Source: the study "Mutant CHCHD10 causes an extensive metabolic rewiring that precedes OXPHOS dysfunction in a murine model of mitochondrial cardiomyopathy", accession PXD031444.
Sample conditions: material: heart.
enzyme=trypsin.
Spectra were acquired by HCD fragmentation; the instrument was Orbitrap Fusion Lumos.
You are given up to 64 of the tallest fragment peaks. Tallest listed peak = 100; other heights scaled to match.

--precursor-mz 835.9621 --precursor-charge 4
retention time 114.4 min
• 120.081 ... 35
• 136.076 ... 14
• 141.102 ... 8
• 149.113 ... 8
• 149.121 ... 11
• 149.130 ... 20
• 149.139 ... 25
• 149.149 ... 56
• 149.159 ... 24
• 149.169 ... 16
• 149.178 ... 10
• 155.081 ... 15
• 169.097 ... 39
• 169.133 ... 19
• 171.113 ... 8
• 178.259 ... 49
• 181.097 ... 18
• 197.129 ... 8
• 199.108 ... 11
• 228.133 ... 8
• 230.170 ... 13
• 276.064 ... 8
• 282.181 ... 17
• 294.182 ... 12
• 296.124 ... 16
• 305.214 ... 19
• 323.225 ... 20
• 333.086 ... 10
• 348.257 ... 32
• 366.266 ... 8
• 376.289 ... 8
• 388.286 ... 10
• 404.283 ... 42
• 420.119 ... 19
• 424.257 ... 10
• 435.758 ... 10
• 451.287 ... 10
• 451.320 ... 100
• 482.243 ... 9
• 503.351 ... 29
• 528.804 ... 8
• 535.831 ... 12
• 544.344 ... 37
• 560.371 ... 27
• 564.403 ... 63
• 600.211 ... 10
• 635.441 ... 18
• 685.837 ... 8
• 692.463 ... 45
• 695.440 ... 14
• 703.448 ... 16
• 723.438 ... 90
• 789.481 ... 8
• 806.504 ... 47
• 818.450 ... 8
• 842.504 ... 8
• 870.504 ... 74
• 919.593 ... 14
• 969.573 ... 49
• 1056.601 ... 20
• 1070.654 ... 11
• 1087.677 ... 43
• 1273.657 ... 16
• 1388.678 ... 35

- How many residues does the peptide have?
  Peptide length = 27 residues.

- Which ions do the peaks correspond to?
  451.320 (y1 +K[TMTpro]) | 564.403 (y2 +L) | 635.441 (y3 +A) | 692.463 (y4 +G) | 806.504 (y5 +N) | 919.593 (y6 +I) | 1087.677 (y8 +PA) | 544.344 (y8²⁺) | 404.283 (b1 +[TMTpro]-V) | 503.351 (b2 +V) | 560.371 (b3 +G) | 723.438 (b4 +Y) | 870.504 (b5 +F) | 969.573 (b6 +V) | 1056.601 (b7 +S) | 1273.657 (b9 +GC[Carbamidomethyl]) | 1388.678 (b10 +D) | 789.481 (y5-NH3) | 1070.654 (y8-NH3) | 535.831 (y8-NH3²⁺) | 376.289 (a1) | 695.440 (a4) | 842.504 (a5) | 141.102 (internal PA-CO) | 155.081 (internal GP) | 169.097 (internal PA) | 169.133 (internal PV-CO) | 171.113 (internal GI) | 181.097 (internal PT-H2O) | 197.129 (internal PV) | 199.108 (internal PT) | 228.133 (internal IN) | 276.064 (internal C[Carbamidomethyl]D) | 282.181 (internal PAI) | 294.182 (internal PVP) | 333.086 (internal GC[Carbamidomethyl]D) | 420.119 (internal SGC[Carbamidomethyl]D) | 120.081 (Imm-F) | 136.076 (Imm-Y) | 305.214 (intact tag)

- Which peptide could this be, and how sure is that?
  [TMTpro]-VVGYFVSGC[Carbamidomethyl]DPTIMGIGPVPAINGALK[TMTpro], confident

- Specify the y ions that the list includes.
  y1, y2, y3, y4, y5, y6 and y8.

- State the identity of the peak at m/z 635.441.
  The peak at m/z 635.441 is the ion y3, which here means the last 3 residues (ALK), charge 1+.

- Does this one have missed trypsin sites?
  No, none.

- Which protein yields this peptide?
  3-ketoacyl-CoA thiolase, mitochondrial (Acaa2, Q8BWT1), residues 279 to 305.